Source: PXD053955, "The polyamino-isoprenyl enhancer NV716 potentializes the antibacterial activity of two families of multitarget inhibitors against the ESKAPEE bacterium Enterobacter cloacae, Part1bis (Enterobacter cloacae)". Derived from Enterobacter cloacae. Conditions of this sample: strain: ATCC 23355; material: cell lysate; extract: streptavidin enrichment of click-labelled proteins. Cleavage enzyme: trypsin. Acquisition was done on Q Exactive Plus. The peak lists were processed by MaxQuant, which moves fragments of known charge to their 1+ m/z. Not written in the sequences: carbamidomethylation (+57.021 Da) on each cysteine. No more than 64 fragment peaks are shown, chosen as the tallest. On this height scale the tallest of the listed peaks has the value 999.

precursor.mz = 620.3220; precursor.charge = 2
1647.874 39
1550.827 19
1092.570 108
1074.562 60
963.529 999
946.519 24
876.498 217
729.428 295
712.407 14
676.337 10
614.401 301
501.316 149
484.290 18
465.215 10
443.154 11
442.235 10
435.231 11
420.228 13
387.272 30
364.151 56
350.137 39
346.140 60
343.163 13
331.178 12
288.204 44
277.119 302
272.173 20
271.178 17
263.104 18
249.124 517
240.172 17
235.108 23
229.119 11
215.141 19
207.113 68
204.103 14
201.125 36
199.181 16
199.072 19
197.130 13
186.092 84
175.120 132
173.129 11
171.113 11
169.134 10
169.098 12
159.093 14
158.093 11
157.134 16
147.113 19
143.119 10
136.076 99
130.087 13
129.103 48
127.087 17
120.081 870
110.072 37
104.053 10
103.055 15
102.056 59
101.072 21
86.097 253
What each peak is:
| m/z | ion |
|---|---|
| 963.529 | y(8) |
| 120.081 | immonium F |
| 249.124 | a(2) |
| 277.119 | b(2) |
| 614.401 | y(5) |
| 729.428 | y(6) |
| 86.097 | immonium L/I |
| 876.498 | y(7) |
| 501.316 | y(4) |
| 175.120 | y(1) |
| 1092.570 | y(9) |
| 207.113 | SF-CO internal |
| 346.140 | b(3)-H2O |
| 1074.562 | y(9)-H2O |
| 102.056 | immonium E |
| 364.151 | b(3) |
| 288.204 | y(2) |
| 350.137 | SFD internal |
| 201.125 | DI-CO internal |
| 387.272 | y(3) |
| 235.108 | SF internal |
| 484.290 | y(4)-NH3 |
| 263.104 | FD internal |
| 271.178 | y(2)-NH3 |
| 712.407 | y(6)-NH3 |
| 343.163 | DIN internal |
| 229.119 | DI internal |
| 158.093 | y(1)-NH3 |
Sequence: FESFDINVLR
How sure: 0.99
Next best: none in contention
Modifications: none
Formula: C57H86N14O17
Monoisotopic mass: 1238.6295 Da
Share of listed intensity explained: 87%
Order not shown by the fragments: none